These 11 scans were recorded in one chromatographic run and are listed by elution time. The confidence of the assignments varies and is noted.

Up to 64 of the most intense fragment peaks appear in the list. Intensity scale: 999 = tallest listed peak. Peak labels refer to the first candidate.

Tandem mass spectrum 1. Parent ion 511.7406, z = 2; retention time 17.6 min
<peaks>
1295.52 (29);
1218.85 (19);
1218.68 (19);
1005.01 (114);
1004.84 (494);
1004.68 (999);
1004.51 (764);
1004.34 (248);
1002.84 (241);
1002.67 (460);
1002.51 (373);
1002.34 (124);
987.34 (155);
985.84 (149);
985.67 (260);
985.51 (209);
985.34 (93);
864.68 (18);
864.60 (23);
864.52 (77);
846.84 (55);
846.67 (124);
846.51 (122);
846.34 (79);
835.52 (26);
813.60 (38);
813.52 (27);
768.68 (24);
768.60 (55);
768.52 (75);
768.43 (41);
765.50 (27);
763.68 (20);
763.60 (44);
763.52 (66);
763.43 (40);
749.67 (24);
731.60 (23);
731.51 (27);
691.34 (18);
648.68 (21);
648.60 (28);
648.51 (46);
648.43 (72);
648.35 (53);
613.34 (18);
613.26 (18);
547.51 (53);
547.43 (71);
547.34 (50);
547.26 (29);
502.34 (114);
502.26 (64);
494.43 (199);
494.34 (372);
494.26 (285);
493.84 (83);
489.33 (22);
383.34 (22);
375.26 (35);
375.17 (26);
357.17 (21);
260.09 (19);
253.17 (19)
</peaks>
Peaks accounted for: 547.43 -> y_5, 763.52 -> y_7 +DT, 864.52 -> y_8 +T, 846.51 -> y_8-H2O
Sequences that fit:
- TGTDTGDSIR, 0.65

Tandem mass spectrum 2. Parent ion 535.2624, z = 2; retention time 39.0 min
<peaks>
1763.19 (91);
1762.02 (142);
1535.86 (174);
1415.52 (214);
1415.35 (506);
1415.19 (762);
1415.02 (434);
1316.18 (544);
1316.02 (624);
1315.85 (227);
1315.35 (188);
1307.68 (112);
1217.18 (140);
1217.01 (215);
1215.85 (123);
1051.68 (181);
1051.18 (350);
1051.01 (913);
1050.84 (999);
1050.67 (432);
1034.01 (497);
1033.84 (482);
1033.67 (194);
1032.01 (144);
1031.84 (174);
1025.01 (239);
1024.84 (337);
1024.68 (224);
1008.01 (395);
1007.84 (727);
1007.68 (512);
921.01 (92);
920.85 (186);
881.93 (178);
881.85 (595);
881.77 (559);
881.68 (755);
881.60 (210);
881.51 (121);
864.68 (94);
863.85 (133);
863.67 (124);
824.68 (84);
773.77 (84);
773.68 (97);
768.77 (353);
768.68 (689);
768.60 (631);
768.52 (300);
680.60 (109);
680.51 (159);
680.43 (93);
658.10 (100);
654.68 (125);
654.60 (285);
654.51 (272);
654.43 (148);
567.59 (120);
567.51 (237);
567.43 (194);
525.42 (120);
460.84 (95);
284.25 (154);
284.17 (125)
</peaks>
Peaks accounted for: 567.51 -> y_5, 654.60 -> y_6 +S, 768.68 -> y_7 +N, 881.68 -> y_8 +L, 863.67 -> y_8-H2O, 284.25 -> b_3-H2O or y_5^2
Sequences that fit:
- TSLNSGEFSK, 0.60

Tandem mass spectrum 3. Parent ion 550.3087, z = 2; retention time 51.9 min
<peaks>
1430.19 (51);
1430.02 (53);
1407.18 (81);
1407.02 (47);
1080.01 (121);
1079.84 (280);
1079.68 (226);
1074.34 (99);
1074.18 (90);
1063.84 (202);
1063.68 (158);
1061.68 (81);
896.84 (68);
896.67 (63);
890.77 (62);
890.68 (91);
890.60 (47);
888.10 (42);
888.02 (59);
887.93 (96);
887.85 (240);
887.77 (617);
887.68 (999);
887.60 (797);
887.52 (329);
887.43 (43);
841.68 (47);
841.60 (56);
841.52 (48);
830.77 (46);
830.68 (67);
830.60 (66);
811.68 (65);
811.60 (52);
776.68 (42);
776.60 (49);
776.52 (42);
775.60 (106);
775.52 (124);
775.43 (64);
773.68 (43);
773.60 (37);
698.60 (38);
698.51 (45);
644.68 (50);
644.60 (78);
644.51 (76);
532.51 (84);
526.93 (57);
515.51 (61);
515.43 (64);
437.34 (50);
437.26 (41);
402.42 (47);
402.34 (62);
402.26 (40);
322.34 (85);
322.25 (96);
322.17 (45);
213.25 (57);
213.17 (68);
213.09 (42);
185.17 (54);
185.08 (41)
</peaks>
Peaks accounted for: 402.34 -> y_3 +INR, 515.43 -> y_4 +L, 644.60 -> y_5 +E, 773.68 -> y_6 +E, 830.68 -> y_7 +G, 887.68 -> y_8 +G, 213.17 -> b_2 +IV, 698.51 -> b_7, 811.68 -> b_8 +I
Sequences that fit:
- IVGGEELINR, 0.85
Backbone bonds with an ion: 7 of 9
Specificity: one end was not made by the enzyme

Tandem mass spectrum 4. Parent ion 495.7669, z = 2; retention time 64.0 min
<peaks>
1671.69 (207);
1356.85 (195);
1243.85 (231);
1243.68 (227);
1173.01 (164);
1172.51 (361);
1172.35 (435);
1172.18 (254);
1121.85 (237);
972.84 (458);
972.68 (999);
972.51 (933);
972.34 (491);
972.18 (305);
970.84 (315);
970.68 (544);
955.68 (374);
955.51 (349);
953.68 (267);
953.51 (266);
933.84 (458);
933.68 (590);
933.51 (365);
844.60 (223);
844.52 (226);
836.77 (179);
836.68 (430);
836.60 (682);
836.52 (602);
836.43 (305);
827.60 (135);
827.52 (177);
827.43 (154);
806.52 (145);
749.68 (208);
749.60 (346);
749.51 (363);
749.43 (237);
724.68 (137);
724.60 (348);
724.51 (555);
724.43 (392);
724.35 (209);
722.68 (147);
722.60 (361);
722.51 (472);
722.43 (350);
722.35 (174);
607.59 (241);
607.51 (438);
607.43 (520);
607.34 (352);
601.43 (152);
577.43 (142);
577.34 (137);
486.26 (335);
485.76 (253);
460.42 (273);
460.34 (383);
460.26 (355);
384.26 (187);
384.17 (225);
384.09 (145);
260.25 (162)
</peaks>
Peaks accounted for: 260.25 -> y_2 +LK, 460.34 -> y_4 +SL, 607.43 -> y_5 +F, 722.51 -> y_6 +D, 836.60 -> y_7 +N, 933.68 -> y_8 +P, 384.17 -> b_4, 844.52 -> b_8, 601.43 -> b_6-NH3, 827.52 -> b_8-NH3
Sequences that fit:
- GPNDFSLLK, 0.90
Backbone bonds with an ion: 7 of 8
Specificity: one end was not made by the enzyme

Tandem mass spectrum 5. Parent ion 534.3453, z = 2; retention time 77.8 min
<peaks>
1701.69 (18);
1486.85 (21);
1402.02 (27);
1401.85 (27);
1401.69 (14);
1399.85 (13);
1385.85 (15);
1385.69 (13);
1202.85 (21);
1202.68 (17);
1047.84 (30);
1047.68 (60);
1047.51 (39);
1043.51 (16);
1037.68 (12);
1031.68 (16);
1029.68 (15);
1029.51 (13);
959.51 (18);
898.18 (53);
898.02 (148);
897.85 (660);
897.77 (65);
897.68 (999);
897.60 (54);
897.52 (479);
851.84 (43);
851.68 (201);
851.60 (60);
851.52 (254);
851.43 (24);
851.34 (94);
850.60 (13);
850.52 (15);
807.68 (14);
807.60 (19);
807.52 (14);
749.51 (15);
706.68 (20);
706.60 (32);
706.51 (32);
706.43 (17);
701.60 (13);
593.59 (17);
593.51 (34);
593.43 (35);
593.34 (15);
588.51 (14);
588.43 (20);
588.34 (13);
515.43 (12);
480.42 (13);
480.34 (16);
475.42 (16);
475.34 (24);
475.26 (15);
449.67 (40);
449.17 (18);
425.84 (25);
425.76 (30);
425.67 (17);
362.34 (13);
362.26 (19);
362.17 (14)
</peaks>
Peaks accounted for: 475.34 -> y_4, 588.43 -> y_5 +I, 897.68 -> y_8 +PVL, 449.67 -> y_8^2, 593.43 -> b_6, 706.60 -> b_7 +I
Sequences that fit:
- GIPVLIITNK, 0.80

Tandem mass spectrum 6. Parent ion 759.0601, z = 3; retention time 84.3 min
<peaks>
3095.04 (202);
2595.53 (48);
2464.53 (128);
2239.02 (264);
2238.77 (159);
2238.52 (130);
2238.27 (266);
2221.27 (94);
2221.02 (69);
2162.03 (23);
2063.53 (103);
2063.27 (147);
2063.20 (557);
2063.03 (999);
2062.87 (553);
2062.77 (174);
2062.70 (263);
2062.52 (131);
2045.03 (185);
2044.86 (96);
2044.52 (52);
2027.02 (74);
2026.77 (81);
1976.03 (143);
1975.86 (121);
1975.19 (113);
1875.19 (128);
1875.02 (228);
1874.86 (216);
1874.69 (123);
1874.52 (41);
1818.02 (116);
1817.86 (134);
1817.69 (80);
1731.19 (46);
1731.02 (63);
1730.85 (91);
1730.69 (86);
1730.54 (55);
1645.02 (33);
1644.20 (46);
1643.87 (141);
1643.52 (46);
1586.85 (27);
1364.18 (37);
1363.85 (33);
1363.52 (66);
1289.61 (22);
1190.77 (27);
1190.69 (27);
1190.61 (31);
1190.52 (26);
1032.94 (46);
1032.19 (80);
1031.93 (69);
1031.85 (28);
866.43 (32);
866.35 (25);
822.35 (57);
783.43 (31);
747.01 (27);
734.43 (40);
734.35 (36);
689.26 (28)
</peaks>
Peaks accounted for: 1586.85 -> y_14, 1643.87 -> y_15 +G, 822.35 -> y_15^2, 1730.85 -> y_16 +S, 866.43 -> y_16^2, 1817.86 -> y_17 +S, 1875.02 -> y_18 +G, 1975.86 -> y_19 +T, 2063.03 -> y_20 +S, 1032.19 -> y_20^2, 2162.03 -> y_21 +V, 689.26 -> b_8, 2045.03 -> y_20-H2O, 1289.61 -> b_13-NH3, 2027.02 -> b_20-NH3
Sequences that fit:
- IVSTGSSGNNYLILHLADSTGR, 0.50

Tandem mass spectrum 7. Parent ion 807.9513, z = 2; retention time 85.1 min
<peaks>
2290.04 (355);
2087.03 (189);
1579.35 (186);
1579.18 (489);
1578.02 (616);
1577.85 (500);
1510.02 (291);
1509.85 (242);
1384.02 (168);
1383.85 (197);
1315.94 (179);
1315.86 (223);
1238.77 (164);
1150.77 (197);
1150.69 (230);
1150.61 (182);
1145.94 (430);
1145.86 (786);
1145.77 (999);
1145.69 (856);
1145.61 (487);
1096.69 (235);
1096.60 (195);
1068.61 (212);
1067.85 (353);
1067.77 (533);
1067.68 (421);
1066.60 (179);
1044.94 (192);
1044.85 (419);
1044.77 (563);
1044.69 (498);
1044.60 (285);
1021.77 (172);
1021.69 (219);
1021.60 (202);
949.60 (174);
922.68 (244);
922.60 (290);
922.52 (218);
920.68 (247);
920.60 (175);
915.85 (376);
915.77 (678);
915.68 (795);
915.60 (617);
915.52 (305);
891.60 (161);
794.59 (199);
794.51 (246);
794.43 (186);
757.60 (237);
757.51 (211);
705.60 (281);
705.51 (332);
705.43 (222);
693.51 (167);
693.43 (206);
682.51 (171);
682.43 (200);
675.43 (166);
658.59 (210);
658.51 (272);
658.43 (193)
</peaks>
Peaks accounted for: 658.51 -> y_6, 757.60 -> y_7 +V, 915.68 -> y_9 +GT, 1044.77 -> y_10 +E, 1145.77 -> y_11 +T, 1315.86 -> y_13 +GL, 682.43 -> b_7-H2O, 1238.77 -> b_13-H2O
Sequences that fit:
- IGEGLTEGTVAEVLVK, 0.85
Backbone bonds with an ion: 6 of 15
Specificity: one end was not made by the enzyme

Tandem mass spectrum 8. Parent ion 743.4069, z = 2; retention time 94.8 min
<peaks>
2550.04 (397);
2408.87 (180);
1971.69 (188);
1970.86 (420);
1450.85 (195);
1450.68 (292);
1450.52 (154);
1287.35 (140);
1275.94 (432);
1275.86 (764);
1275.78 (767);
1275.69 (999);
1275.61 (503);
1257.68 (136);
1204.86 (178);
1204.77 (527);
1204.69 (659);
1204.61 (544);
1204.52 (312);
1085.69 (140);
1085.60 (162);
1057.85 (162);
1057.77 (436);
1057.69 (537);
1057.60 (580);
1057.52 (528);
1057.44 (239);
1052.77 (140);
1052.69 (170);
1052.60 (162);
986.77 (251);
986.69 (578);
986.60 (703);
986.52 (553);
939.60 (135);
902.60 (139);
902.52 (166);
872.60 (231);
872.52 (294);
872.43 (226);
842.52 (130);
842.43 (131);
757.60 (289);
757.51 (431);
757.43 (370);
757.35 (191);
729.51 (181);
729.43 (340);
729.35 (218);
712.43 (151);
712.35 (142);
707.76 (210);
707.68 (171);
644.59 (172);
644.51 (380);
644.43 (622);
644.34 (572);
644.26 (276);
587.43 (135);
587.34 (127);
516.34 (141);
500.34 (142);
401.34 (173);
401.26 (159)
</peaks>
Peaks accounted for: 401.34 -> y_3 +ILR, 516.34 -> y_4 +D, 587.43 -> y_5 +A, 644.43 -> y_6 +G, 757.51 -> y_7 +L, 872.52 -> y_8 +D, 986.60 -> y_9 +N, 1057.60 -> y_10 +A, 1204.69 -> y_11 +F, 1275.69 -> y_12 +A, 500.34 -> b_5, 729.43 -> b_7 +ND, 842.43 -> b_8 +L, 1085.60 -> b_11 +GAD, 1257.68 -> y_12-H2O, 712.43 -> b_7-NH3
Sequences that fit:
- PIAFANDLGADILR, 0.99
Backbone bonds with an ion: 10 of 13
Specificity: one end was not made by the enzyme

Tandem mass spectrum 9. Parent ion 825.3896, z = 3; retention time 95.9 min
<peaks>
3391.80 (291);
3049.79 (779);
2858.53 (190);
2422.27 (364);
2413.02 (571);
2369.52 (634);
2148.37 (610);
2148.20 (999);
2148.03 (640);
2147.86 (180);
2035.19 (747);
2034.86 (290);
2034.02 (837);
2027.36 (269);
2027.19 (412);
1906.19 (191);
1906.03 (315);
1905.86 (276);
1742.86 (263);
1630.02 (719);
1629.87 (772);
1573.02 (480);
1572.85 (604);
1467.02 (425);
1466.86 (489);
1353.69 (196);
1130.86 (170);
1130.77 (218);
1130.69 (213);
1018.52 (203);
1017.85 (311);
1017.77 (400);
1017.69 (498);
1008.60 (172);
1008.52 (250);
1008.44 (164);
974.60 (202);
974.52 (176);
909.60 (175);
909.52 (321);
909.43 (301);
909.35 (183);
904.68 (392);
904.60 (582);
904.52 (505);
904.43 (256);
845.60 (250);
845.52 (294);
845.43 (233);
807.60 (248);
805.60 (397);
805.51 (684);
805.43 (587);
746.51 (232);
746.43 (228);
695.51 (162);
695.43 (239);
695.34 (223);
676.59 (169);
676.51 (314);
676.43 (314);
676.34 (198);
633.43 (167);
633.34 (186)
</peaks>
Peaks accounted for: 695.43 -> y_6, 909.52 -> y_8 +DV, 1008.52 -> y_9 +V, 1572.85 -> y_14, 1629.87 -> y_15 +G, 1742.86 -> y_16 +L, 1906.03 -> y_17 +Y, 1017.85 -> y_18^2 +E, 2148.20 -> y_19 +I, 845.52 -> b_8, 1353.69 -> b_13, 1466.86 -> b_14 +I
Sequences that fit:
- AAAIIEYLGGEENIVDVDSC[+57.0215]ASR, carrying a sodium ion in place of a proton (+21.982 Da) at an undetermined site, 0.90

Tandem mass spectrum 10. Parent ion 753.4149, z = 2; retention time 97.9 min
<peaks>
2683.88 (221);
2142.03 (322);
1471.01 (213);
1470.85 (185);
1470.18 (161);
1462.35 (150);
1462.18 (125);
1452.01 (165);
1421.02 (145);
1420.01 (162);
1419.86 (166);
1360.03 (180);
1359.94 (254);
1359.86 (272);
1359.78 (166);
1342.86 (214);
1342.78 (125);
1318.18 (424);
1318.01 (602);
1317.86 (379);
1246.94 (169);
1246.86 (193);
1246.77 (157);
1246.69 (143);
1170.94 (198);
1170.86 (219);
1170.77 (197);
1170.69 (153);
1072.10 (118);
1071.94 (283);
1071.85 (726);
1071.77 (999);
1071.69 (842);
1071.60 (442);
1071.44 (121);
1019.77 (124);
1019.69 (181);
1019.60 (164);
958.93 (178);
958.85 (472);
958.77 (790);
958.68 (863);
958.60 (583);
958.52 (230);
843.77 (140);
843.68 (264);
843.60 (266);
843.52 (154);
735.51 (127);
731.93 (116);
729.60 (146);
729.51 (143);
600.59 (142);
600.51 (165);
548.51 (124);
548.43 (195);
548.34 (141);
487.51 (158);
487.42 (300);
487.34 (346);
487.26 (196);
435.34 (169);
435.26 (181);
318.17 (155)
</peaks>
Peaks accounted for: 487.34 -> y_4, 600.51 -> y_5 +L, 729.60 -> y_6 +Q[+0.9840], 843.60 -> y_7 +N, 958.68 -> y_8 +D, 1071.77 -> y_9 +L, 1170.86 -> y_10 +V, 1318.01 -> y_11 +F, 435.26 -> b_4, 548.43 -> b_5 +L, 1019.69 -> b_9, 1246.86 -> b_11 +NL, 1359.86 -> b_12 +L, 318.17 -> b_3-H2O, 1342.86 -> b_12-NH3
Sequences that fit:
- STFVLDNQ[+0.9840]LNLLK, 0.85
- STFVLDN[+0.9840]QLNLLK, 0.05
Positional isomers that this scan does not fully resolve.
Backbone bonds with an ion: 10 of 12

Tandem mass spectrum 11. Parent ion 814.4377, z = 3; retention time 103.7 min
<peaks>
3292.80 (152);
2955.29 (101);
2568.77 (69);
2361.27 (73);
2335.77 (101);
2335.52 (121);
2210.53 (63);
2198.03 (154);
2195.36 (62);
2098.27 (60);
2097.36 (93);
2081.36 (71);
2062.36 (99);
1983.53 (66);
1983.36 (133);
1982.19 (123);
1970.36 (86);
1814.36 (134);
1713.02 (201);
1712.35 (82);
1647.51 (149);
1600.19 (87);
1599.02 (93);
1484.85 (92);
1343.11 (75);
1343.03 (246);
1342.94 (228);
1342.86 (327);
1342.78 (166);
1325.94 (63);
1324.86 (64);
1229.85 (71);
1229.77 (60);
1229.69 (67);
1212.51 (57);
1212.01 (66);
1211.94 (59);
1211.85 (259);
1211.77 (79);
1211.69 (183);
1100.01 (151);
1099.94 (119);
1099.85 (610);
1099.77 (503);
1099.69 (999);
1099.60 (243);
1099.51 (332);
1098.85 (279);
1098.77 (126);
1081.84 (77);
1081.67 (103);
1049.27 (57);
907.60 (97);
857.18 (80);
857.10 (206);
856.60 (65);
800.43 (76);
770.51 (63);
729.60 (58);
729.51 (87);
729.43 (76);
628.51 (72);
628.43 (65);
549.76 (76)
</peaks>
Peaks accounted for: 1098.85 -> y_10, 1211.85 -> y_11 +L, 1484.85 -> y_13 +SW, 1599.02 -> y_14 +N, 1712.35 -> y_15 +L, 856.60 -> y_15^2, 628.51 -> b_6, 729.51 -> b_7 +T, 1229.85 -> b_11, 1342.86 -> b_12 +L, 1081.67 -> y_10-NH3, 1324.86 -> b_12-H2O, 1325.94 -> b_12-H2O M+1, 1600.19 -> y_14 M+1
Sequences that fit:
- VVC[+57.0215]VVATLNSWLPNGQQIVQSK via the M+1 peak, 0.60
- VVC[+57.0215]VVATLNSWLPN[+0.9840]GQQIVQSK, 0.25
The 1 Da shift has two readings: isotope or deamidation.

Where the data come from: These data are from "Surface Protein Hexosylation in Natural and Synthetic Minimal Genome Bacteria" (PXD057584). The study's record names Mycoplasmoides genitalium G37 and Mycoplasma mycoides subsp. capri str. GM12. The study tests whether the surface protein hexosylation system, which uses hexoses cleaved from exogenous oligosaccharides, is conserved in minimal-genome mycoplasmas, including the synthetic minimal bacterium JCVI-Syn3A. Membrane-enriched proteins were digested and analysed by LC-MS/MS to find hexosylated peptides and sites. Stationary-phase cells grown in SP4 with maltose, PBS-washed, osmotically lysed, membranes pelleted at 36,000 x g; Rapigest, reduction/alkylation, trypsin/Lys-C digest, C18 cleanup; nanoLC C18 on Orbitrap Velos Pro, top-18 CID DDA. Sample conditions: strain: JCVI-Syn3A; material: membrane-enriched cell fraction; genotype: synthetic minimal genome; medium: SP4 medium with 3 mg/mL maltose; time: stationary phase; extract: trypsin/Lys-C digest, C18 cleanup. Proteins were digested with trypsin. MS/MS acquired on LTQ Orbitrap Velos Pro. Fragment masses are of low resolution, good to about 0.5 m/z.